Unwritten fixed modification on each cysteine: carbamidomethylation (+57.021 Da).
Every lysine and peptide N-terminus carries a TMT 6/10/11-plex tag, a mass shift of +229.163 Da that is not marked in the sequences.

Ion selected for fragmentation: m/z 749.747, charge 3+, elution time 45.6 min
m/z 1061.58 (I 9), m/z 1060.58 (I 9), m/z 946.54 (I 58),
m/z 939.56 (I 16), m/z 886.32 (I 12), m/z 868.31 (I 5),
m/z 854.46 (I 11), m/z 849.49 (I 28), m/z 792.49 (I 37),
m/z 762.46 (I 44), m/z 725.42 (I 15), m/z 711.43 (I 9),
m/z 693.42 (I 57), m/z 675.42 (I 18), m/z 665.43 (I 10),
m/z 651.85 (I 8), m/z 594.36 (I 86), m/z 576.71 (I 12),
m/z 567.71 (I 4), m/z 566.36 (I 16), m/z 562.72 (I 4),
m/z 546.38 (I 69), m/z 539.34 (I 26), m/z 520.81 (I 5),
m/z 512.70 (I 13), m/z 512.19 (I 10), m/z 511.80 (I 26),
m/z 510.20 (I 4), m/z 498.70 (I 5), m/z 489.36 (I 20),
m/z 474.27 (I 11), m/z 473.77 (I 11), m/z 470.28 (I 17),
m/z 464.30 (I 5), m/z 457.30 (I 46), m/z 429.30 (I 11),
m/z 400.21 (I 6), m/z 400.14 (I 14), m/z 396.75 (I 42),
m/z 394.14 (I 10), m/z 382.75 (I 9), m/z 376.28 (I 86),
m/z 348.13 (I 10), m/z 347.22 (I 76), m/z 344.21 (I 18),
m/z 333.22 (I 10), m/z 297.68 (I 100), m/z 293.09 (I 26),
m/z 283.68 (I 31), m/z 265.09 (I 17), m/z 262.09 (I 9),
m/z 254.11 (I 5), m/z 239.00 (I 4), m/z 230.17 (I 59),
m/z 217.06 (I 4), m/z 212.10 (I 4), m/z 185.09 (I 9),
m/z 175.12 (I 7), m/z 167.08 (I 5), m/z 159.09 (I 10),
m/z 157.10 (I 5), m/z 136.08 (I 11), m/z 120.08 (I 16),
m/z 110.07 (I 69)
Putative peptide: NLHVVFTM(ox)NPSSEGLK
Probability correct: 0.99
Calculated monoisotopic mass: 2246.2135 Da | Matched intensity: 78% | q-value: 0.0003
Peak labels: 110.07 Imm-H, 120.08 Imm-F, 157.10 internal PS-CO, 167.08 internal PS-H2O, 185.09 internal PS, 212.10 internal NP, 230.17 whole tag, 262.09 internal M(ox)N, 297.68 b3++, 344.21 b1+, 347.22 b4++, 376.28 y1+, 396.75 b5++, 429.30 a2+, 457.30 b2+, 470.28 b6++, 473.77 y7++, 474.27 y7++ isotope, 489.36 y2+, 510.20 internal FTM(ox)N, 511.80 b7-H2O++, 520.81 b7++, 546.38 y3+, 566.36 a3+, 594.36 b3+, 665.43 a4+, 675.42 y4+, 693.42 b4+, 762.46 y5+, 792.49 b5+, 849.49 y6+, 939.56 b6+, 946.54 y7+, 1060.58 y8+, 1061.58 y8+ isotope

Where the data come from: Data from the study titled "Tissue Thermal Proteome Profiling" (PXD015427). organism=Rattus norvegicus. Heated tissue or blood lysates processed with modified SP3, trypsin digestion, TMT10 labelling; shotgun LC-MS/MS on Q Exactive and Orbitrap Fusion Lumos. Enzyme used for proteolysis: trypsin. Spectra were acquired by HCD fragmentation.